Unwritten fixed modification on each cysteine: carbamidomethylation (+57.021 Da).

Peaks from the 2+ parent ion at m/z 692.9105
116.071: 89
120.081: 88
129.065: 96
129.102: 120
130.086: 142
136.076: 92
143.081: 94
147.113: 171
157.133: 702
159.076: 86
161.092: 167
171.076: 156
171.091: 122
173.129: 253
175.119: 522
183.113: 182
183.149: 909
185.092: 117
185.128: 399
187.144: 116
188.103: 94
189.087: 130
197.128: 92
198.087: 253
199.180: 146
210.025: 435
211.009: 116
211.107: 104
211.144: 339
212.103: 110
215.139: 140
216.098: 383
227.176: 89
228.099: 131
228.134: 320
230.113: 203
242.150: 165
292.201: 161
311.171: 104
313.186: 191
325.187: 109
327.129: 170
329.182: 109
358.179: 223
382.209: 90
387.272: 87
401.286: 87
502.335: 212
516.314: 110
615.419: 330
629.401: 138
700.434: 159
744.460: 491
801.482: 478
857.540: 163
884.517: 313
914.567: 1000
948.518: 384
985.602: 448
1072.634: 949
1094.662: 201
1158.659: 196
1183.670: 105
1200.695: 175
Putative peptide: ALQSAGLEITLIR
Match probability: 0.99
Alternatives: -
PTMs: none; Formula: C61H109N17O19; Error: -1.5 ppm; Intensity explained: 46%; Backbone bonds with an ion: 10 of 12; From protein: Small ribosomal subunit protein uS11 (rpsK, Q31L29); Stretches of unproven order: A1-L2
Fragment ions:
- 175.119: y1
- 401.286: y3
- 502.335: y4
- 615.419: y5
- 744.460: y6
- 857.540: y7
- 914.567: y8
- 985.602: y9
- 1072.634: y10
- 1200.695: y11
- 185.128: b2
- 313.186: b3
- 1183.670: y11-NH3
- 382.209: b4-H2O
- 157.133: a2
- 198.087: int SAG-H2O
- 216.098: int SAG
- 242.150: int AGL
- 311.171: int LQS-H2O
- 329.182: int LQS

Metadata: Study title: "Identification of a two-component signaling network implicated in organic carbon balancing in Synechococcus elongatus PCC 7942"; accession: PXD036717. This one is from Synechococcus elongatus PCC 7942 = FACHB-805. Digestion: trypsin. Run on Q Exactive. Multiply charged fragments may be listed at their singly charged m/z, since the data were charge-deconvoluted.